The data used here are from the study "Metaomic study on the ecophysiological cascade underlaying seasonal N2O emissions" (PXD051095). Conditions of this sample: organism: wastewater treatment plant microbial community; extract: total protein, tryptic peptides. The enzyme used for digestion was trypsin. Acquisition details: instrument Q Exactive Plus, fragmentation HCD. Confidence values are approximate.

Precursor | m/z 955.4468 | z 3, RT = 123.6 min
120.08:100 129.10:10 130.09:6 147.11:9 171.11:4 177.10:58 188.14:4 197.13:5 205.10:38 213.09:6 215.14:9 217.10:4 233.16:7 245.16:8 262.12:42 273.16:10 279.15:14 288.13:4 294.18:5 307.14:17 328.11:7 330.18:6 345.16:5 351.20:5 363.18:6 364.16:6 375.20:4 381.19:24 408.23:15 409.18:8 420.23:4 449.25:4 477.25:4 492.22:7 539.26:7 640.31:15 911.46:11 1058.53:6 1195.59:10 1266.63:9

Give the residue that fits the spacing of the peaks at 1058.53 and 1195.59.
Peak-to-peak difference 137.06; matches histidine (H), residue mass 137.06.

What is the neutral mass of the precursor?
By the relation M = (m/z − 1.00728) × 3, M is 2863.319 Da.

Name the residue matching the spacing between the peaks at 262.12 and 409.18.
Gap of 147.06 observed, consistent with residue mass 147.07 for phenylalanine (F).

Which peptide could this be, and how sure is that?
{"GFGFITPDDGSEDLFAHFSAITMGGFK": 0.99}

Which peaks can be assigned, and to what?
immonium F = 120.08, a2 = 177.10, b3 = 262.12, b2 = 205.10, a4 = 381.19, y6 = 640.31, y4 = 408.23, y9 = 911.46, y11 = 1195.59, y1-18 = 129.10, int(IT) = 215.14, y12 = 1266.63, y1 = 147.11, b4 = 409.18, y5 = 539.26, int(PDD) = 328.11, y10 = 1058.53, int(PD) = 213.09, y1-17 = 130.09, y3 = 351.20, y2 = 294.18, int(IT-18) = 197.13

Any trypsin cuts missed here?
Missed cleavages: none.

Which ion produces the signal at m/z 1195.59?
For m/z 1195.59, the assignment is y11: the last 11 residues (HFSAITMGGFK), charge 1+.